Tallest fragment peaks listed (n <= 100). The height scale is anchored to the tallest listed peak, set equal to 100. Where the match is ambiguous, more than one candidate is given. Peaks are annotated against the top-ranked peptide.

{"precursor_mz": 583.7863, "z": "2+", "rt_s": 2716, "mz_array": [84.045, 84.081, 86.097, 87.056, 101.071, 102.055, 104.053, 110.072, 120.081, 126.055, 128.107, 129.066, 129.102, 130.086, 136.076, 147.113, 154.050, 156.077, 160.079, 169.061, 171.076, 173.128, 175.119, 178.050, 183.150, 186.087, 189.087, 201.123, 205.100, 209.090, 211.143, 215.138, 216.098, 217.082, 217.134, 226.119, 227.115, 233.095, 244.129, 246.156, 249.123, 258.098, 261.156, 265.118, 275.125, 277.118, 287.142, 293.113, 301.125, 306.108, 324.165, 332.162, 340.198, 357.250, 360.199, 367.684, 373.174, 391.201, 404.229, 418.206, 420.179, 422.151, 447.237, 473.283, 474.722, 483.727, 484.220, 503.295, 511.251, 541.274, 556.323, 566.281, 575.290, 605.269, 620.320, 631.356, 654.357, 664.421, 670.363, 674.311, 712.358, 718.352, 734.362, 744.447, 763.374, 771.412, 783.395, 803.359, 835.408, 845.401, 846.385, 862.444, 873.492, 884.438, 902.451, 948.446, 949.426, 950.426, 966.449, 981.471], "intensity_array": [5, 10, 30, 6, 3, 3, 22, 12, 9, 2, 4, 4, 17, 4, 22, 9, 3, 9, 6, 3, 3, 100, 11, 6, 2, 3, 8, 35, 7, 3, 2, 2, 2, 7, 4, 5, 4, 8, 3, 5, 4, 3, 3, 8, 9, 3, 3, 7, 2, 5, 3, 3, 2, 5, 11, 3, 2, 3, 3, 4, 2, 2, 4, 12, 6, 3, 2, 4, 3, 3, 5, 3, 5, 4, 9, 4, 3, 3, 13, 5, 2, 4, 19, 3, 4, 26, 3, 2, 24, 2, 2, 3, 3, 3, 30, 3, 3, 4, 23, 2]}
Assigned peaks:
175.119 y1
246.156 y2
360.199 y3
473.283 y4
620.320 y5
734.362 y6
367.684 y6++
835.408 y7
418.206 y7++
966.449 y8
483.727 y8++
201.123 b2
332.162 b3
556.323 y5-CH4SO
670.363 y6-CH4SO
771.412 y7-CH4SO
902.451 y8-CH4SO
948.446 y8-H2O
949.426 y8-NH3
474.722 y8-H2O++
173.128 a2
186.087 internal NA
205.100 internal MT-CO
216.098 internal TN
233.095 internal MT
86.097 imm L/I
87.056 imm N
104.053 imm M
Match: SIMTNM[Oxidation]LNAR (99%)
Modifications: oxidation on M6 | Calculated mass: 1165.5584 Da | Bond coverage: 8 of 9 | From protein: Peptidase, M16 family (PBR_1208, D8DZ96) | Organism: Segatella baroniae
Likely interfering peptide: SEFEYSYNK, 2+, precursor 583.75. Ions: y1 147.113, b2 217.082, y2 261.156, y4 511.251, y5 674.311, y6 803.359, y7 950.426

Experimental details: This sample is of Segatella baroniae B14 origin. Sample details: strain: B14; material: cells; medium: M2-B. Enzyme used for proteolysis: trypsin. MS2 spectra: HCD, acquired on Q Exactive HF.